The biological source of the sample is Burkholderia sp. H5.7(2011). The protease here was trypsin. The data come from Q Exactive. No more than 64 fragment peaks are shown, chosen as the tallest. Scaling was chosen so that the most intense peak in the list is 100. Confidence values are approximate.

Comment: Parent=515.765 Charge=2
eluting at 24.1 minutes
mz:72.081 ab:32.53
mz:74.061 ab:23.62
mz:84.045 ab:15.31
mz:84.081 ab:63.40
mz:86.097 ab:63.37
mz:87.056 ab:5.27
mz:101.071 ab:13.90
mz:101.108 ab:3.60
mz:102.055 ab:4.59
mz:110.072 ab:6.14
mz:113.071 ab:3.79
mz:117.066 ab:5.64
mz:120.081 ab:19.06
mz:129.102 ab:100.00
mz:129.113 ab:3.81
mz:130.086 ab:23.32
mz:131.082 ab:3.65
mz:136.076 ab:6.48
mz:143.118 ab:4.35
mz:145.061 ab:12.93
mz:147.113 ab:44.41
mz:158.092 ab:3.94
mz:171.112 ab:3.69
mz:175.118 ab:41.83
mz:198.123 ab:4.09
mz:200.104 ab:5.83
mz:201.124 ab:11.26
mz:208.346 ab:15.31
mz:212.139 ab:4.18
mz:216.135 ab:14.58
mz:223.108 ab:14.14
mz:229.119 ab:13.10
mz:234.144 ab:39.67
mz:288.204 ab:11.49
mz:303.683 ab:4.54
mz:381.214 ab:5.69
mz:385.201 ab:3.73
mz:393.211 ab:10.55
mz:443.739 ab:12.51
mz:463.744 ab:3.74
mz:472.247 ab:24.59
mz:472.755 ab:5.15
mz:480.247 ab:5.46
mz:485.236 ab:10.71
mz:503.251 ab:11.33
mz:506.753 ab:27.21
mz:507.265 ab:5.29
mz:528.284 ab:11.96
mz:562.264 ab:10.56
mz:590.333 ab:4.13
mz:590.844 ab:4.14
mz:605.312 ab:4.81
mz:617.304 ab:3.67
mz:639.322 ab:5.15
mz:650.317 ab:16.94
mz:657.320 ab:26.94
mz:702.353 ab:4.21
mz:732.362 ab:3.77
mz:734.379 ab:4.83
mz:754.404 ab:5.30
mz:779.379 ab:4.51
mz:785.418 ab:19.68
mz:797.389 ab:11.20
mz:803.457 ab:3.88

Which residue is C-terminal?
K = lysine.

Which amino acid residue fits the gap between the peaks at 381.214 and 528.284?
Subtraction gives 147.070, which matches the residue mass of phenylalanine (F) (147.068).

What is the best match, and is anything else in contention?
SGTKEFFSK
Match probability: 0.99

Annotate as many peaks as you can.
147.11 is y1 | 234.14 is y2 | 381.21 is y3 | 528.28 is y4 | 657.32 is y5 | 785.42 is y6 | 393.21 is y6^2+ | 443.74 is y7^2+ | 472.25 is y8^2+ | 145.06 is b2 | 503.25 is b5 | 650.32 is b6 | 797.39 is b7 | 129.10 is y1-H2O | 130.09 is y1-NH3 | 216.14 is y2-H2O | 639.32 is y5-H2O | 485.24 is b5-H2O | 779.38 is b7-H2O | 117.07 is a2 | 506.75 is prec-H2O^2+ | 74.06 is imm. T | 84.05 is imm. E-H2O | 84.08 is imm. K-NH3 | 101.11 is imm. K | 102.06 is imm. E | 120.08 is imm. F